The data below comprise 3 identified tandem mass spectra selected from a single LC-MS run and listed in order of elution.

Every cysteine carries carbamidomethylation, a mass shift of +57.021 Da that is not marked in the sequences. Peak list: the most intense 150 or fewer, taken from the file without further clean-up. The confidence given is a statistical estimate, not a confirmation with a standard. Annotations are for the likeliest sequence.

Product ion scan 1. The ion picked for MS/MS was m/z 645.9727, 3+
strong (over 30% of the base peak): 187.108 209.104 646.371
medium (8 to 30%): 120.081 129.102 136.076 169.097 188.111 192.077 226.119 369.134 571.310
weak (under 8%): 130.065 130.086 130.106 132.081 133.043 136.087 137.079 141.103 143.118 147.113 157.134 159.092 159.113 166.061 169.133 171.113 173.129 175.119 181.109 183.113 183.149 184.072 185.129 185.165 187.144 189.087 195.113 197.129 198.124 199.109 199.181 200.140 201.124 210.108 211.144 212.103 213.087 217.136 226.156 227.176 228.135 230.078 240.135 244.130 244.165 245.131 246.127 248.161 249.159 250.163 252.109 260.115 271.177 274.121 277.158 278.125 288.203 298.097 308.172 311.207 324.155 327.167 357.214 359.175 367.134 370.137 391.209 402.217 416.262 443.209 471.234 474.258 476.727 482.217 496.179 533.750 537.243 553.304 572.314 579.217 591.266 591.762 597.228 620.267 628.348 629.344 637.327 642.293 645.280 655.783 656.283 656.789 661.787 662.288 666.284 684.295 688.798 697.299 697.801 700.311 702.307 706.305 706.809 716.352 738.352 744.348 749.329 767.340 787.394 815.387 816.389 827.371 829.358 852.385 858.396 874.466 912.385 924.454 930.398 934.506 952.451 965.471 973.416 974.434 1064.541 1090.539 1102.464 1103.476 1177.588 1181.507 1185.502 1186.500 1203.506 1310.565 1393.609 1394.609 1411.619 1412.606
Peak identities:
m/z 133.043: imm(C(cam))
m/z 136.076: imm(Y)
m/z 137.079: imm(Y) iso1
m/z 143.118: int. GL-CO
m/z 169.097: y2-H2O
m/z 171.113: int. GL
m/z 181.109: a2
m/z 183.149: int. LP-CO
m/z 187.108: y2
m/z 188.111: y2 iso1
m/z 199.109: int. TP
m/z 209.104: b2
m/z 210.108: b2 iso1
m/z 211.144: int. LP
m/z 226.119: int. PAG
m/z 230.078: int. ND
m/z 246.127: int. CI-CO
m/z 252.109: int. HN
m/z 274.121: int. CI
m/z 298.097: int. HC
m/z 308.172: int. GLH
m/z 327.167: int. TPAG
m/z 357.214: y4
m/z 367.134: int. HND
m/z 369.134: b3
m/z 370.137: b3 iso1
m/z 471.234: int. YGLH
m/z 476.727: b8(2+)
m/z 482.217: b4
m/z 496.179: int. HNDE
m/z 533.750: b9(2+)
m/z 591.266: b10(2+)
m/z 591.762: b10(2+) iso1
m/z 655.783: b11(2+)
m/z 656.283: b11(2+) iso1
m/z 656.789: b11(2+) iso2
m/z 684.295: b6-H2O
m/z 697.299: b12-H2O(2+)
m/z 697.801: b12-H2O(2+) iso1
m/z 702.307: b6
m/z 706.305: b12(2+)
m/z 706.809: b12(2+) iso1
m/z 787.394: a7
m/z 815.387: b7
m/z 816.389: b7 iso1
m/z 924.454: a8
m/z 952.451: b8
m/z 1181.507: b10
m/z 1310.565: b11
m/z 1393.609: b12-H2O
m/z 1394.609: b12-H2O iso1
m/z 1411.619: b12
Peptide: AHCIYGLHNDETPAGLPA
Confidence: 99%
Alternative assignments: none in contention

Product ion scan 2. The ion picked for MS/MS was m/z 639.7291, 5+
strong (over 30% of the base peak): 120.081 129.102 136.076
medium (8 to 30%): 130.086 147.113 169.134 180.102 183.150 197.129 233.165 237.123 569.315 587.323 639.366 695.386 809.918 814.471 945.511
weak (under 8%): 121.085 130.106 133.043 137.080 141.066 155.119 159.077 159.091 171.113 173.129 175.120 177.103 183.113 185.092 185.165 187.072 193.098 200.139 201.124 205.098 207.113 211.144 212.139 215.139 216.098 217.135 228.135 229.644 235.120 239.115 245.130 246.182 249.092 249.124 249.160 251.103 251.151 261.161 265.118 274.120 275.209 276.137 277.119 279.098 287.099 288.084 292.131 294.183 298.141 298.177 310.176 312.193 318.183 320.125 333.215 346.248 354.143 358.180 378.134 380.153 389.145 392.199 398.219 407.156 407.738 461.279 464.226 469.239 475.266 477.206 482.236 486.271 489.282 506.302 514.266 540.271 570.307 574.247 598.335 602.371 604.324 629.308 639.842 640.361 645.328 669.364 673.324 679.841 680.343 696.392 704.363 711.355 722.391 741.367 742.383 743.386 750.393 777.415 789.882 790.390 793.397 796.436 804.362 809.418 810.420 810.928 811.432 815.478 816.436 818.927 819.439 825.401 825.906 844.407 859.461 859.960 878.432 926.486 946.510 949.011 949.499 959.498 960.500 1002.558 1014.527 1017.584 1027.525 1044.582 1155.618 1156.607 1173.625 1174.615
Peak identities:
m/z 120.081: imm(F)
m/z 121.085: imm(F) iso1
m/z 129.102: y1-H2O
m/z 130.086: y1-NH3
m/z 130.106: y1-H2O iso1
m/z 136.076: imm(Y)
m/z 137.080: imm(Y) iso1
m/z 147.113: y1
m/z 169.134: int. PV-CO
m/z 177.103: int. GF-CO
m/z 183.150: int. PI-CO
m/z 197.129: int. PV
m/z 205.098: int. GF
m/z 211.144: int. PI
m/z 212.139: b2-CH4SO
m/z 215.139: int. IT
m/z 216.098: int. QS
m/z 233.165: int. FL-CO
m/z 235.120: int. PH
m/z 237.123: int. TY-CO
m/z 239.115: int. HT
m/z 246.182: y2
m/z 251.103: int. YD-CO
m/z 251.151: int. IH
m/z 261.161: int. FL
m/z 265.118: int. TY
m/z 276.137: b2
m/z 279.098: int. YD
m/z 288.084: int. DN[Deamidated]G
m/z 294.183: int. PIT-H2O
m/z 312.193: int. PIT
m/z 318.183: int. GFL
m/z 320.125: int. N[Deamidated]GF
m/z 333.215: y3
m/z 354.143: int. HTD
m/z 358.180: int. M[Oxidation]PI
m/z 398.219: int. FIH
m/z 464.226: int. TPHQ
m/z 482.236: int. HTDK
m/z 486.271: b4
m/z 569.315: b5-H2O
m/z 587.323: b5
m/z 598.335: y5
m/z 695.386: y6
m/z 696.392: y6 iso1
m/z 722.391: a6
m/z 750.393: b6
m/z 796.436: y7
m/z 809.918: y14-H2O(2+)
m/z 810.420: y14-H2O(2+) iso1
m/z 810.928: y14-H2O(2+) iso2
m/z 811.432: y14-H2O(2+) iso3
m/z 818.927: y14(2+)
m/z 949.011: y16(2+)
m/z 959.498: y8
m/z 960.500: y8 iso1
m/z 1155.618: y10
Peptide: KM[Oxidation]PITYDN[Deamidated]GFLFIHTDKPVYTPHQSVK via the M+1 peak
Confidence: 85%
Alternative assignments: KM[Oxidation]PITYDNGFLFIHTDKPVYTPHQSVK via the M+2 peak (prob. 5%)
A deamidated peptide is hard to tell from a heavier isotope of the unmodified one.

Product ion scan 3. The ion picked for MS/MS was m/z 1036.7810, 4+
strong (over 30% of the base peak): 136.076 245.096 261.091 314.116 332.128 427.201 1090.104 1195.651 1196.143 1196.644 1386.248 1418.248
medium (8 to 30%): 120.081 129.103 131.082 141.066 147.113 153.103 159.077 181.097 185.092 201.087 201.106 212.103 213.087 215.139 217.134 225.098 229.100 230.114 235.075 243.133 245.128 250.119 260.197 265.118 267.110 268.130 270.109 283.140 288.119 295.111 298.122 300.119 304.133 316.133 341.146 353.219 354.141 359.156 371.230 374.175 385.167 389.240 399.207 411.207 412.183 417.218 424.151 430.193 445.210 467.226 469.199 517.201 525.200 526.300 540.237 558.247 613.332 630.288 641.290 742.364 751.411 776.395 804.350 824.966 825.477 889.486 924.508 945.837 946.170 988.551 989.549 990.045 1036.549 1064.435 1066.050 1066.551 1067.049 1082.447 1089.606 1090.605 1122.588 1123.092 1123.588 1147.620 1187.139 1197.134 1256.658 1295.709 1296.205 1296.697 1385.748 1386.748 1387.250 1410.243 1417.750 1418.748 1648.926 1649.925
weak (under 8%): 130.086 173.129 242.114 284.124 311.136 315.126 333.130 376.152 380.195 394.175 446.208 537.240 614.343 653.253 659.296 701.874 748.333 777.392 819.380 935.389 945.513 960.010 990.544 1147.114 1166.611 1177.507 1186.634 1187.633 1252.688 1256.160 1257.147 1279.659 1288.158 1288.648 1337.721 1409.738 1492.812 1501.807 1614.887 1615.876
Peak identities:
m/z 120.081: imm(F)
m/z 129.103: y1-H2O
m/z 130.086: y1-NH3
m/z 131.082: a2
m/z 136.076: imm(Y)
m/z 141.066: b2-H2O
m/z 147.113: y1
m/z 159.077: b2
m/z 185.092: int. PD-CO
m/z 201.087: int. EA
m/z 212.103: int. GAT-H2O
m/z 213.087: int. PD
m/z 215.139: int. IT
m/z 217.134: int. PF-CO
m/z 225.098: int. SH
m/z 230.114: int. GAT
m/z 235.075: int. M[Oxidation]S
m/z 243.133: int. EI
m/z 245.096: int. PM[Oxidation]
m/z 245.128: int. PF
m/z 260.197: y2
m/z 261.091: int. ME
m/z 265.118: int. TY
m/z 267.110: int. HE
m/z 270.109: b3-H2O
m/z 288.119: b3
m/z 295.111: int. YM
m/z 300.119: int. PDS
m/z 314.116: int. PM[Oxidation]S-H2O
m/z 332.128: int. PM[Oxidation]S
m/z 333.130: int. PM[Oxidation]S iso1
m/z 341.146: b4-H2O
m/z 354.141: int. SHE
m/z 359.156: b4
m/z 371.230: y3-H2O
m/z 374.175: int. MEI
m/z 380.195: int. HEI
m/z 389.240: y3
m/z 412.183: b5-H2O
m/z 430.193: b5
m/z 445.210: int. IPM[Oxidation]S
m/z 467.226: int. SHEI
m/z 469.199: b6-H2O
m/z 525.200: int. TYME
m/z 526.300: y4
m/z 537.240: int. YMEI
m/z 540.237: b7-H2O
m/z 558.247: b7
m/z 613.332: y5
m/z 641.290: b8-H2O
m/z 659.296: b8
m/z 776.395: y6
m/z 777.392: y6 iso1
m/z 804.350: b9-H2O
m/z 824.966: y13(2+)
m/z 889.486: y7
m/z 935.389: b10-H2O
m/z 945.513: y24(3+)
m/z 988.551: y8
m/z 989.549: y16(2+)
m/z 990.045: y16(2+) iso1
m/z 990.544: y16(2+) iso2
m/z 1064.435: b11-H2O
m/z 1082.447: b11
m/z 1089.606: y18(2+)
m/z 1090.104: y18(2+) iso1
m/z 1090.605: y18(2+) iso2
m/z 1147.114: y19(2+)
m/z 1147.620: y19(2+) iso1
m/z 1177.507: b12-H2O
m/z 1186.634: y20-H2O(2+)
m/z 1187.139: y20-NH3(2+)
m/z 1187.633: y20-NH3(2+) iso1
m/z 1195.651: y20(2+)
m/z 1196.143: y20(2+) iso1
m/z 1196.644: y20(2+) iso2
m/z 1295.709: y22(2+)
m/z 1296.205: y22(2+) iso1
m/z 1296.697: y22(2+) iso2
m/z 1385.748: y24-CH4SO(2+)
m/z 1386.248: y24-CH4SO(2+) iso1
m/z 1386.748: y24-CH4SO(2+) iso2
m/z 1387.250: y24-CH4SO(2+) iso3
m/z 1417.750: y24(2+)
m/z 1418.248: y24(2+) iso1
m/z 1418.748: y24(2+) iso2
m/z 1492.812: y12
m/z 1648.926: y13
m/z 1649.925: y13 iso1
Peptide: GTEAAGATYMEIIPM[Oxidation]SLPDSITLDRPFLFVIYSHEIK via the M+2 peak
Confidence: 98%
Alternative assignments: none in contention

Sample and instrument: The proteins underwent trypsin digestion. Instrument = Q Exactive; fragmentation = HCD.